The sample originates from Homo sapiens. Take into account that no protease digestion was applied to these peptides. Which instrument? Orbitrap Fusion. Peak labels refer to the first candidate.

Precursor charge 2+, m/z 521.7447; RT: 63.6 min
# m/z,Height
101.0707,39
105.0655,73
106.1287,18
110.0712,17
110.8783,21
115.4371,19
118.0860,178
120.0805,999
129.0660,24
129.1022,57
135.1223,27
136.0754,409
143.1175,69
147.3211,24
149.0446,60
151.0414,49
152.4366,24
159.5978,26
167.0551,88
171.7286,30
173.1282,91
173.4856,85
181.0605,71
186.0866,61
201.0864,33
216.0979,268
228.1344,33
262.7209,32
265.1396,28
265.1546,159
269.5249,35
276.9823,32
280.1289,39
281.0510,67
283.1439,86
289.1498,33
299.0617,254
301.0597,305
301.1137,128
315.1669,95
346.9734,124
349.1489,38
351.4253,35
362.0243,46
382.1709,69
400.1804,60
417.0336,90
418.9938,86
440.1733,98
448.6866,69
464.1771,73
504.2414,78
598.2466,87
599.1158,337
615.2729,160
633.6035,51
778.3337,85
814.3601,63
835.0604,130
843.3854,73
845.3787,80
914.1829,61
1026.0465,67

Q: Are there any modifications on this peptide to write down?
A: No reportable modification.

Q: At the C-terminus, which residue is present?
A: V (valine).

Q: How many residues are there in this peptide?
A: Its length is 9 residues.

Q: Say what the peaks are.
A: 118.0860 -> y1, 265.1546 -> y2, 216.0979 -> b2, 315.1669 -> b3, 615.2729 -> b6, 778.3337 -> b7, 598.2466 -> b6-NH3, 301.1137 -> internal DGQ, 349.1489 -> internal GQY, 400.1804 -> internal QVDG, 464.1771 -> internal DGQY, 101.0707 -> imm. Q, 120.0805 -> imm. F, 136.0754 -> imm. Y

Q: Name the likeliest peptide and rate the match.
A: SQVDGQYFV
Confidence: 0.99